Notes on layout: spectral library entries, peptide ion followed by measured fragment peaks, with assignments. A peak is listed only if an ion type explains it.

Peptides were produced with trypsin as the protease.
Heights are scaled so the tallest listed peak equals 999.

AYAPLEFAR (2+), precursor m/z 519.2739
120.081 423 Imm-F
136.076 999 Imm-Y
141.102 114 AP-CO internal
158.092 78 y1-NH3
169.098 99 AP internal
175.119 334 y1
183.149 278 PL-CO internal
207.113 908 a2
211.144 143 PL internal
235.108 538 b2
340.188 75 PLE internal
366.706 228 y6^2+
393.224 128 y3
522.266 282 y4
635.352 312 y5
732.403 624 y6
803.441 253 y7
Certainty: firm

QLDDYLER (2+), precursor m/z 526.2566
136.076 880 Imm-Y
158.093 113 y1-NH3
175.119 865 y1
214.155 319 a2
224.140 176 b2-H2O
225.124 206 b2-NH3
304.162 366 y2
340.152 155 b3-NH3
394.123 112 DDY internal
417.245 425 y3
454.192 181 b4-H2O
455.175 108 b4-NH3
517.251 409 precursor-H2O^2+
580.309 999 y4
695.335 467 y5
792.353 133 y6-H2O
810.360 793 y6
923.449 121 y7
Certainty: firm

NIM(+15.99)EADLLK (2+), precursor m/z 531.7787
129.102 154 y1-H2O
130.086 150 y1-NH3
147.113 203 y1
200.139 999 a2
228.135 87 b2
260.198 187 y2
348.121 99 M(+15.99)EA internal
373.282 164 y3
463.149 134 M(+15.99)EAD internal
488.306 88 y4
559.344 133 y5
688.389 180 y6
771.421 284 y7-CH4SO
835.423 127 y7
Certainty: firm

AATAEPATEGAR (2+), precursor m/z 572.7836
143.082 100 b2
145.097 83 AT-CO internal
155.082 78 AT-H2O internal
169.097 48 PA internal
173.092 223 AT internal
175.119 93 y1
183.078 30 AE-H2O internal
201.087 96 AE internal
226.119 270 b3-H2O
244.130 128 b3
284.125 59 TAE-H2O internal
297.156 156 b4-H2O
302.136 45 TAE internal
303.179 141 y3
315.166 39 b4
342.177 30 y7-H2O^2+
351.183 113 y7^2+
373.172 45 ATAE internal
399.187 34 TAEP internal
426.199 54 b5-H2O
432.222 40 y4
533.269 73 y5
604.306 77 y6
684.338 39 y7-NH3
701.358 999 y7
812.393 44 y8-H2O
830.404 166 y8
901.442 122 y9
1002.479 56 y10
Certainty: firm

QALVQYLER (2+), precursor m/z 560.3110
136.076 999 Imm-Y
172.108 128 a2
175.119 545 y1
182.092 275 b2-H2O
200.103 112 b2
292.130 140 QY internal
295.177 99 b3-H2O
296.158 95 b3-NH3
313.188 98 b3
551.309 97 precursor-H2O^2+
580.315 497 y4
691.344 122 y5-NH3
708.367 347 y5
807.436 283 y6
920.518 262 y7
Certainty: firm

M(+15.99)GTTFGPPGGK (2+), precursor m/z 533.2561
120.082 999 Imm-F
127.087 201 GP-CO internal
129.102 380 y1-H2O
141.066 205 b2-CH4SO
147.113 226 y1
155.082 207 GP internal
177.070 149 a2
186.124 132 y2-H2O
204.136 313 y2
205.064 501 b2
242.114 132 b3-CH4SO
261.155 128 y3
288.101 141 b3-H2O
358.211 291 y4
455.262 791 y5
512.285 691 y6
659.351 317 y7
760.403 340 y8
Certainty: firm